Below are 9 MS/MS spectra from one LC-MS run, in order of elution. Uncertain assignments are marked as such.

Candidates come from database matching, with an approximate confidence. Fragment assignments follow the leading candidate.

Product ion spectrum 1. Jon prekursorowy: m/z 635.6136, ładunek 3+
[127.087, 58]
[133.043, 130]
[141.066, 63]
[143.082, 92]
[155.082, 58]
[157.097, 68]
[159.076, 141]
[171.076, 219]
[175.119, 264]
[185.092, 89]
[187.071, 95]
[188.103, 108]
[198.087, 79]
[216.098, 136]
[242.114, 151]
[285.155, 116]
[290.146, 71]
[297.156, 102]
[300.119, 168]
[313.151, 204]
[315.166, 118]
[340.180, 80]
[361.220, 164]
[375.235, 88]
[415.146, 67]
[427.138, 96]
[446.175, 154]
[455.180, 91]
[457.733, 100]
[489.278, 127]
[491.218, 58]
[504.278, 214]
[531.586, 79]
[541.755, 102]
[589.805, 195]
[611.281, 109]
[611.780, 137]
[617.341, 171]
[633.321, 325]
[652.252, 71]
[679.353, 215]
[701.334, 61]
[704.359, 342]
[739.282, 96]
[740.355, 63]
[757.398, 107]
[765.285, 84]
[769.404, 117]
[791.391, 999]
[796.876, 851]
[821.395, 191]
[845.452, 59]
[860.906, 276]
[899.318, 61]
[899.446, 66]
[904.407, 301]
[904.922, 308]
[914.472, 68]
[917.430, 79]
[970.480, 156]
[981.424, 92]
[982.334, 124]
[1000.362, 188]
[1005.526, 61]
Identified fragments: 791.391: y7, 704.359: y6, 633.321: y5, 175.119: y1, 504.278: y4, 313.151: internal PQS, 1000.362: b8, 133.043: a1, 427.138: b3, 739.282: b6, 375.235: y3, 652.252: b5, 899.318: b7, 1005.526: y9
Peptide matches:
- C[+57.0215]EHPQSC[+57.0215]TLSAEESIR picked at isotope +1	99%
PTMs: carbamidomethylation on C1 and carbamidomethylation on C7
Molecular formula: C75H122N24O30S2

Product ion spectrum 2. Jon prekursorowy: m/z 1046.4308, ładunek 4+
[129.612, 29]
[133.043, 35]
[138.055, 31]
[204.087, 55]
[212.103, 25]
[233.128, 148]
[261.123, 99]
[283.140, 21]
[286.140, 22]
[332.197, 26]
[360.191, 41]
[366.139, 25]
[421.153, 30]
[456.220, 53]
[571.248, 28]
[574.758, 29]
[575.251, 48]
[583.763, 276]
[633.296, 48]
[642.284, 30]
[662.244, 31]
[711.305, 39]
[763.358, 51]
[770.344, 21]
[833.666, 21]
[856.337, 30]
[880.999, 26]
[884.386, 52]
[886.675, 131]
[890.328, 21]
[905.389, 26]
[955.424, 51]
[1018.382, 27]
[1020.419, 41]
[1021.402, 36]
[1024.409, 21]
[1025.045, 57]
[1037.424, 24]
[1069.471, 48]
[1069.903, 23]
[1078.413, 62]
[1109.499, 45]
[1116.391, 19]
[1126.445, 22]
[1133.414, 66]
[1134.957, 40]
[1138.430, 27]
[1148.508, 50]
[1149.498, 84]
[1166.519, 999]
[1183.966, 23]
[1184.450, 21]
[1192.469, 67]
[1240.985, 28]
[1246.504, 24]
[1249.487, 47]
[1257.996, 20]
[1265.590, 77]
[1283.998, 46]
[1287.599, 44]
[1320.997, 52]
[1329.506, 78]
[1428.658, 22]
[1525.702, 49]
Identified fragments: 1166.519: y10, 583.763: y10^2+, 233.128: internal PY-28, 261.123: internal PY, 1149.498: y10-17, 1329.506: b23^2+, 1265.590: y11, 1192.469: b21^2+, 1133.414: b10, 1078.413: b19^2+, 456.220: y3, 1320.997: b23-17^2+, 884.386: y7, 955.424: y8, 763.358: y13^2+, 1148.508: y10-18, 1525.702: y13, 1069.471: y9, 575.251: y10-17^2+, 633.296: y11^2+, 1249.487: b22^2+, 360.191: internal PYV, 1134.957: b20^2+, 1021.402: b18^2+, 133.043: immonium C(cam), 662.244: b6, 642.284: y5, 421.153: internal C[+57.0215]PY, 574.758: y10-18^2+, 571.248: y4, 1240.985: b22-17^2+, 1018.382: b9, 212.103: internal PN, 1246.504: b11, 1183.966: b21-17^2+, 1069.903: b19-17^2+, 1428.658: y12, 1126.445: b20-17^2+, 286.140: b3, 283.140: internal PNA, 890.328: b8, 770.344: y6, 1116.391: b10-17
Peptide matches:
- IGDTC[+57.0215]DNNQDIDEDGHQNNLDNC[+57.0215]PYVPNANQADH[+57.0215]DK	65%
- IGDTC[+57.0215]DNNQDIDEDGHQNNLDNC[+57.0215]PYVPNANQADHD[+57.0215]K	5%
These differ only in where the modification sits.

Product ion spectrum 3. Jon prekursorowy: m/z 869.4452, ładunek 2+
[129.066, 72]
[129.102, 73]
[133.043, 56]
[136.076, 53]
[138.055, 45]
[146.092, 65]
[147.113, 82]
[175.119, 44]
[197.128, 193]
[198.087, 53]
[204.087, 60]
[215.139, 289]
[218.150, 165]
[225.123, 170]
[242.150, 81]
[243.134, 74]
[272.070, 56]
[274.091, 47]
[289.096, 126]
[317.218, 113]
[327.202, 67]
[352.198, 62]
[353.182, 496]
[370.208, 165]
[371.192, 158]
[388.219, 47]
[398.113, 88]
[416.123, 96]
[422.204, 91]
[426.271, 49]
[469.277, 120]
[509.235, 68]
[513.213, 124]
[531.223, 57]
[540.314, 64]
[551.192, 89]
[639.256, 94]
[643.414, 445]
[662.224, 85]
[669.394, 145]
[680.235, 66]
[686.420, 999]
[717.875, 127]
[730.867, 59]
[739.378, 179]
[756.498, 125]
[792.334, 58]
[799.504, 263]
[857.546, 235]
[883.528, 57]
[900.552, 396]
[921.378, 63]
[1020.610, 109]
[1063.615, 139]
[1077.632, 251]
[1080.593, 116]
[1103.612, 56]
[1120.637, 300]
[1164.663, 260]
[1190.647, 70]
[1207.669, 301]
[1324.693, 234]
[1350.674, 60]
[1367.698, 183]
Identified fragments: 686.420: y6, 353.182: b3-18, 900.552: y8, 1207.669: y11, 1120.637: y10, 215.139: a2, 799.504: y7, 1367.698: y12, 739.378: y13-18^2+, 225.123: b2-18, 370.208: internal PTK[+43.0058], 218.150: y2, 371.192: b3, 669.394: y6-17, 1063.615: y9, 289.096: internal QC[+57.0215], 513.213: b4-18, 469.277: internal PTK[+43.0058]V, 317.218: y3, 147.113: y1, 242.150: internal IQ, 243.134: b2, 129.102: y1-18, 1190.647: y11-17, 540.314: internal PTK[+43.0058]VA, 921.378: b8-18, 352.198: internal PTK[+43.0058]-18, 1350.674: y12-17, 531.223: b4, 883.528: y8-17, 1103.612: y10-17, 133.043: immonium C(cam), 136.076: immonium Y
Peptide matches:
- EIQC[+57.0215]SGYTLPTK[+43.0058]VAK	90%
PTMs: carbamidomethylation on C4 and carbamylation on K12
Molecular formula: C75H124N20O25S

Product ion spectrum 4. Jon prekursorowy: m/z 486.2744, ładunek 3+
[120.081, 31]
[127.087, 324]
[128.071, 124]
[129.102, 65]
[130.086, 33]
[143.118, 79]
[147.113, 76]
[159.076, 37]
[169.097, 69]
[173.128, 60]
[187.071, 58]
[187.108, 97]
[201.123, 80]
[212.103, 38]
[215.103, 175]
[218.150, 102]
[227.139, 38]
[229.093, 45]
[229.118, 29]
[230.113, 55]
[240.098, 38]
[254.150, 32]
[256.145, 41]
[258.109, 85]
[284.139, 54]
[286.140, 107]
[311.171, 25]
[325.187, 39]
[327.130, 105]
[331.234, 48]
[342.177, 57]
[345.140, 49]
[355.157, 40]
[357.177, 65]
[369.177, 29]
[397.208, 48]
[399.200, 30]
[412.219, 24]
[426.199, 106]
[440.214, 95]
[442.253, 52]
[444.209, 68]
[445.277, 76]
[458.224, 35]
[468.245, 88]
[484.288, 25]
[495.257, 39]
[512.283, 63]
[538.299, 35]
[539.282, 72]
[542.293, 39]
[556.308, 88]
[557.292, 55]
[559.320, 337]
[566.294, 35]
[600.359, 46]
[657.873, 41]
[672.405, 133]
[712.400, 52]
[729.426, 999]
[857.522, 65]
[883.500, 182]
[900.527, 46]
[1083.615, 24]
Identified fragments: 729.426: y7, 559.320: y5, 883.500: y8-17, 215.103: b2, 672.405: y6, 286.140: b3, 426.199: b5-18, 218.150: y2, 187.108: a2, 258.109: internal DAA, 201.123: y2-17, 147.113: y1, 445.277: y4, 539.282: b6-18, 444.209: b5, 129.102: y1-18, 357.177: b4, 187.071: internal DA, 342.177: internal LNN, 557.292: b6, 230.113: internal AAS, 442.253: y8-17^2+, 712.400: y7-17, 345.140: internal DAAS, 331.234: y3, 900.527: y8, 229.093: internal NN, 542.293: y5-17, 212.103: internal AAS-18, 159.076: internal AS, 130.086: y1-17, 399.200: internal GLNN, 1083.615: y10-17
Peptide matches:
- VDAASLK[+43.0058]GLNNLAK	90%
PTMs: carbamylation on K7
Molecular formula: C62H109N19O21

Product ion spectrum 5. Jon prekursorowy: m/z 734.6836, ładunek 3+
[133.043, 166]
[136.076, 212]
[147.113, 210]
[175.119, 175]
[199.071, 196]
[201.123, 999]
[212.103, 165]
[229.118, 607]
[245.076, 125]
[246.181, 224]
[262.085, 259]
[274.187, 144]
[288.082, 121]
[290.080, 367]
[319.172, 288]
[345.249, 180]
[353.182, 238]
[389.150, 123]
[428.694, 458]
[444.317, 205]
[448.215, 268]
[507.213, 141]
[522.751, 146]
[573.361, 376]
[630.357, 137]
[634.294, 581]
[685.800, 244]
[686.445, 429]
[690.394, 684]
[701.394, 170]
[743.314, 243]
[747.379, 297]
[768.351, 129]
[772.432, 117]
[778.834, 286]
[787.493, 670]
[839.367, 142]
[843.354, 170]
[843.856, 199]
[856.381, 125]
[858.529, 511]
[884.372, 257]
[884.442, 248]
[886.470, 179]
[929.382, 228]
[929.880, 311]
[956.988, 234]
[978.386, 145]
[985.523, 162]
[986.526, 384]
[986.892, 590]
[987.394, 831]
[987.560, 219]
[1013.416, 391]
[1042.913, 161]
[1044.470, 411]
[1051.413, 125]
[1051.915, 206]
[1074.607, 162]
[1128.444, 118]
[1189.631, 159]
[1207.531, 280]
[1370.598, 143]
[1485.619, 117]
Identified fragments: 787.493: y7, 858.529: y8, 686.445: y6, 1013.416: b8, 573.361: y5, 290.080: b2, 262.085: a2, 884.372: b7, 956.988: y17^2+, 246.181: y2, 147.113: y1, 444.317: y4, 345.249: y3, 133.043: a1, 1074.607: y10, 1189.631: y11, 507.213: b8^2+, 856.381: a7, 389.150: b3, 1128.444: b9
Peptide matches:
- C[+57.0215]EVMH[+57.0215]GIEDSEATLEVVVK	65%
- C[+57.0215]EVM[+57.0215]HGIEDSEATLEVVVK	10%
These differ only in where the modification sits.

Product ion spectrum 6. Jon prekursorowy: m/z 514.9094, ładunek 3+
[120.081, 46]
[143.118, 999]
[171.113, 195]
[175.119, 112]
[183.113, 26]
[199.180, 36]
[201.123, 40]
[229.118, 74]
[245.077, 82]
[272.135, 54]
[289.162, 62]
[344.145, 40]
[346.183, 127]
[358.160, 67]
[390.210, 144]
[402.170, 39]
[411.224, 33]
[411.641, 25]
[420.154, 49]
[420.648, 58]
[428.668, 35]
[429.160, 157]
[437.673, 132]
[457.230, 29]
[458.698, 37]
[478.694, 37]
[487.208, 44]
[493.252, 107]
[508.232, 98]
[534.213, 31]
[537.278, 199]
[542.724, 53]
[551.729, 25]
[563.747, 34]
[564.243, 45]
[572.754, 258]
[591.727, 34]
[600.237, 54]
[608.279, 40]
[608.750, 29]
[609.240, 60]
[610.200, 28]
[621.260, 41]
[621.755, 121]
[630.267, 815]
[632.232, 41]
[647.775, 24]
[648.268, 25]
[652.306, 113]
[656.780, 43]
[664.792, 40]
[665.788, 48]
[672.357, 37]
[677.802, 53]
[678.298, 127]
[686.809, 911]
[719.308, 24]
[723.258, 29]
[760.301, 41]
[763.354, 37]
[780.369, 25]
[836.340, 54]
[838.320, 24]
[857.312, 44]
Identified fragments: -
Peptide matches: no confident match

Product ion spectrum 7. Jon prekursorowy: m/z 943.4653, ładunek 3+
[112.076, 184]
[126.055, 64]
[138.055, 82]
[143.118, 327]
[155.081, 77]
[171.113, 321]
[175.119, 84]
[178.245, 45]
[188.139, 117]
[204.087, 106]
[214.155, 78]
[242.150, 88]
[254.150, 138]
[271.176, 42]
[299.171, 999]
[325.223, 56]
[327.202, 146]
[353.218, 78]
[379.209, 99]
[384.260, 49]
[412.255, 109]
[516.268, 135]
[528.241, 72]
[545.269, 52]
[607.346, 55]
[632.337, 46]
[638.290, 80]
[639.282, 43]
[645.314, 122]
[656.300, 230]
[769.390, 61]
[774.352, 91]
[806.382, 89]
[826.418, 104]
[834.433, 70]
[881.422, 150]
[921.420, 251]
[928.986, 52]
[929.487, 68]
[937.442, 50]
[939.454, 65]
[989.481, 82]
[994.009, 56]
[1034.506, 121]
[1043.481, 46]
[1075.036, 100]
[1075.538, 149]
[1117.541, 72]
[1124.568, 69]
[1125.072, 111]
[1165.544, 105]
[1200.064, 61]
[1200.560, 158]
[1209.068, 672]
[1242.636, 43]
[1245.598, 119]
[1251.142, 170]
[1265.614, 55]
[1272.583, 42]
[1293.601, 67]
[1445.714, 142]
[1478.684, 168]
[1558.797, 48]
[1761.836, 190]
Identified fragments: 299.171: b3, 1209.068: y22^2+, 143.118: a2, 171.113: b2, 921.420: y7, 1761.836: y15, 1478.684: y12, 1200.560: y22-17^2+, 881.422: y15^2+, 516.268: y4, 645.314: y5, 1034.506: y8, 1245.598: b24-17^2+, 412.255: b4, 1165.544: y9, 379.209: y3, 774.352: y6, 242.150: internal IQ, 175.119: y1, 214.155: internal IQ-28, 155.081: internal PG, 528.241: internal PGTSGQ, 1293.601: y10, 1200.064: y22-18^2+, 1265.614: y23^2+, 384.260: a4, 271.176: a3
Peptide matches:
- GIQLPGTSGQQPSVGQQMIFEEHGFR	99%
PTMs: none
Molecular formula: C123H190N36O39S

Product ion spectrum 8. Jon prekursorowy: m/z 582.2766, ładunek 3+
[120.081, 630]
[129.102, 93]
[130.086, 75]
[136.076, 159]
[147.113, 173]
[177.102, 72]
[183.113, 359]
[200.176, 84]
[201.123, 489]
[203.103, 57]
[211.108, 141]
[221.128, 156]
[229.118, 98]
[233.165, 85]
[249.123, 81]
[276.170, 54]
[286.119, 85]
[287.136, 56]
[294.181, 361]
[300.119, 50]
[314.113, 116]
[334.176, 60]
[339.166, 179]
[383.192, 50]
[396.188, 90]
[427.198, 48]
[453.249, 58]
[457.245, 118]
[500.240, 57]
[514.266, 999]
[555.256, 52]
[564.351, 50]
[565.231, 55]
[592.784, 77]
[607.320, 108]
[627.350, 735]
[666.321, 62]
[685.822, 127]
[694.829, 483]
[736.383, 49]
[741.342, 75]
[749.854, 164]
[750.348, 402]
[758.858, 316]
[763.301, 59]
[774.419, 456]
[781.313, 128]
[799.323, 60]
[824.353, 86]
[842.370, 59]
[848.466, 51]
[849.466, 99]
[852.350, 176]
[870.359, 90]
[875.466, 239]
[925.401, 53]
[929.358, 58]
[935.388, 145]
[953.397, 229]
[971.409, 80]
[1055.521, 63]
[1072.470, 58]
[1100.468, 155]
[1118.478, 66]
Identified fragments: 514.266: y4, 627.350: y5, 120.081: immonium F, 201.123: a2, 694.829: y12^2+, 774.419: y6, 750.348: y13-17^2+, 294.181: y2, 758.858: y13^2+, 875.466: y7, 953.397: b9-18, 339.166: b3-18, 852.350: b8-18, 147.113: y1, 749.854: y13-18^2+, 136.076: immonium Y, 1100.468: b10-18, 211.108: b2-18, 781.313: b7-18, 685.822: y12-18^2+, 457.245: y3, 229.118: b2, 129.102: y1-18, 870.359: b8, 396.188: b4-18, 249.123: y4-17^2+, 971.409: b9, 592.784: y10^2+, 130.086: y1-17, 1118.478: b10, 666.321: y11^2+, 334.176: internal LGY, 799.323: b7, 842.370: a8, 276.170: y2-18
Peptide matches:
- EVQGFESATFLGYFK plus a sodium ion in place of a proton (+21.982 Da), site not determined	90%

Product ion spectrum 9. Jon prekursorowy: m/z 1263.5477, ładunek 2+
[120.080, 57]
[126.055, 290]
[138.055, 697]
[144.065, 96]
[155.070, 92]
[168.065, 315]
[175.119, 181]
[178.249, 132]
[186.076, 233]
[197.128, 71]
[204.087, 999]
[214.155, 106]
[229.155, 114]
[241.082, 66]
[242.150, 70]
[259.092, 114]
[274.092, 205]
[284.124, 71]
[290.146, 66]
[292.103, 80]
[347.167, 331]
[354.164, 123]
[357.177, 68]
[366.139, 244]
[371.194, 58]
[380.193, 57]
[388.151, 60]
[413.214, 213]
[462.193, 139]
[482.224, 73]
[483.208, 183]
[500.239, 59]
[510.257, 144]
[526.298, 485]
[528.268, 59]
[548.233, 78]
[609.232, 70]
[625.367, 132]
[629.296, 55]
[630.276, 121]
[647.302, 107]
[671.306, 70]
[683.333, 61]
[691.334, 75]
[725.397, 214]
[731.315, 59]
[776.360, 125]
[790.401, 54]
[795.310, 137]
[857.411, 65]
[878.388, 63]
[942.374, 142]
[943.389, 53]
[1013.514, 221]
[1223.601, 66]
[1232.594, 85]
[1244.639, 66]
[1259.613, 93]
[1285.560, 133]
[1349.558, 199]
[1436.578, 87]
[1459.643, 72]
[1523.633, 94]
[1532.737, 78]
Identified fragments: 347.167: y3, 1349.558: y10, 483.208: b4-17, 175.119: y1, 942.374: y7, 462.193: y4, 795.310: y6, 1285.560: y10-64, 354.164: b3-17, 630.276: b5-17, 647.302: b5, 214.155: a2, 1523.633: y12, 1436.578: y11, 482.224: b4-18, 609.232: y5, 242.150: b2, 357.177: internal LN[+0.9840]Q, 290.146: y2, 857.411: b7-18, 731.315: y6-64, 500.239: b4, 371.194: b3, 120.080: immonium F, 629.296: b5-18
Peptide matches:
- QLEEFLN[+0.9840]QSSPFYFWM[+15.9949]N[+0.9840]GDR	75%
- QLEEFLNQ[+0.9840]SSPFYFWM[+15.9949]N[+0.9840]GDR	25%
These differ only in where the modification sits.

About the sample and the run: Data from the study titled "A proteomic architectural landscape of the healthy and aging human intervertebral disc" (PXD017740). Origin (species): Homo sapiens. Spatial proteomics of human lumbar intervertebral discs from a young and an aged cadaver, sampling 11 locations (outer and inner annulus fibrosus, nucleus pulposus and transition zone) across three disc levels to build a reference proteome and describe age-related changes. The sample: material: intervertebral disc; extract: 4M guanidine hydrochloride extract, tryptic peptides; fraction: high pH reversed-phase fraction 2. Proteolytic enzyme: trypsin. Peptides were fragmented with HCD and the spectra were recorded on Orbitrap Fusion Lumos.